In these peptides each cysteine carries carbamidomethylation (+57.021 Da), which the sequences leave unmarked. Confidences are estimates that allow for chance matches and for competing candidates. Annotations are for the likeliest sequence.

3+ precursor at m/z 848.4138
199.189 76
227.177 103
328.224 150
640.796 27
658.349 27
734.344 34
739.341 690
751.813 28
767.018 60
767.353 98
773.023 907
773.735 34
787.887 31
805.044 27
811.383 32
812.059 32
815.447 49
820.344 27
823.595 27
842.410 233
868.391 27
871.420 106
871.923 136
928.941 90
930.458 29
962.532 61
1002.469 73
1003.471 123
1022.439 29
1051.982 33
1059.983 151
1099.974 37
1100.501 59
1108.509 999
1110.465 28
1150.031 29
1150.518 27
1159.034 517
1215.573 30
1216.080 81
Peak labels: 815.447 (y6) | 962.532 (y7) | 871.420 (y14^2) | 928.941 (y15^2) | 1002.469 (y16^2) | 1059.983 (y17^2) | 1108.509 (y18^2) | 739.341 (y18^3) | 1159.034 (y19^2) | 773.023 (y19^3) | 1215.573 (y20^2) | 227.177 (b2) | 328.224 (b3) | 1150.031 (y19-H2O^2) | 1150.518 (y19-NH3^2) | 842.410 (precursor-H2O^3) | 871.923 (y14^2 isotope) | 1216.080 (y20^2 isotope)
Plausible peptides:
1. IITPDFDANENDHVFHQYVLR [0.90]
PTMs: none
Formula: C115H167N31O35
Calculated monoisotopic mass: 2542.2241 Da
Precursor mass error: -1.8 ppm
Matched intensity: 83%
Bond coverage: 9 of 20
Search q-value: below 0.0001
Neutral mass: 2542.220 Da

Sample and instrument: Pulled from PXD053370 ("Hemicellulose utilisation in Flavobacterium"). The sample comes from Flavobacterium sp. F52. Sample conditions: strain: DSM2064 (UW101); material: whole cells; medium: minimal A medium with xyloglucan. The proteins were cleaved with trypsin. Data acquired on Orbitrap Fusion.